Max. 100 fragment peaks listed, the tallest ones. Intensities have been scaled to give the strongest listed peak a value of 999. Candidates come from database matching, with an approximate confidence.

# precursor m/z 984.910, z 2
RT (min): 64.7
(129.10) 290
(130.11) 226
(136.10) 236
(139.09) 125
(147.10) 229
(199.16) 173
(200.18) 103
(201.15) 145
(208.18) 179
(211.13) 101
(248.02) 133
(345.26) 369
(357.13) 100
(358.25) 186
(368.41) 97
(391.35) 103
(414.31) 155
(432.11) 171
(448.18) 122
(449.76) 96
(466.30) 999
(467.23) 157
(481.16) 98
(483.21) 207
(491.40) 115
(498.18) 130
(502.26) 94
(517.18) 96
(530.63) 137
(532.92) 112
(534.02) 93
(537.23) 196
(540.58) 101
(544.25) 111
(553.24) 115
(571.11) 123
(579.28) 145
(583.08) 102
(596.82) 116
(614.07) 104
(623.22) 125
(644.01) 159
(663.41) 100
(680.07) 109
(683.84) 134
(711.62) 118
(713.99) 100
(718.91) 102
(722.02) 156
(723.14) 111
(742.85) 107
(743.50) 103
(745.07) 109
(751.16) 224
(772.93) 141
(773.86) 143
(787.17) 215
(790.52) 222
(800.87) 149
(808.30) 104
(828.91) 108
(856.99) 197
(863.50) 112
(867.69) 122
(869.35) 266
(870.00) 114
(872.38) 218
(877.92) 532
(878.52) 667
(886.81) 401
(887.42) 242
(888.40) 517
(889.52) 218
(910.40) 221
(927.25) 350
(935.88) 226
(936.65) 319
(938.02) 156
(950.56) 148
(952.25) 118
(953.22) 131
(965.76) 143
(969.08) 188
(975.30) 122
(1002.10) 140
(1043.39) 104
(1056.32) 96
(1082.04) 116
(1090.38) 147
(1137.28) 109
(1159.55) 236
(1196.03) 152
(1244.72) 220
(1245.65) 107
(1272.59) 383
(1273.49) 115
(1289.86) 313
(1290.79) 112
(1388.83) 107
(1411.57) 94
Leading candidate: RSSTINNDSDSLS(+79.97)S(+79.97)PTK
Estimated confidence: possible
Competing matches: RSSTINNDSDS(+79.97)LSS(+79.97)PTK [unlikely]; RSSTINNDSDS(+79.97)LS(+79.97)SPTK [unlikely]
Protein's organism: Saccharomyces cerevisiae
Marked peaks (top candidate): 129.10 a1 or y1-H2O, 147.10 y1, 248.02 y2, 345.26 y3, 414.31 y4-H3PO4 or b4-H2O, 432.11 b4, 888.40 b8, 889.52 b8 isotope, 935.88 prec-H3PO4++, 975.30 b9, 1090.38 b10, 1159.55 b11-H2O, 1272.59 b12-H2O, 1273.49 b12-H2O isotope

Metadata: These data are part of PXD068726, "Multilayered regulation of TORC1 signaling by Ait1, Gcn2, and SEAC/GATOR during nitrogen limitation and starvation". Sample from Saccharomyces cerevisiae. Protease for the digest: trypsin. Tandem mass spectra were obtained on Orbitrap Fusion Lumos. Low-resolution MS/MS; allow 0.5 m/z on fragment masses.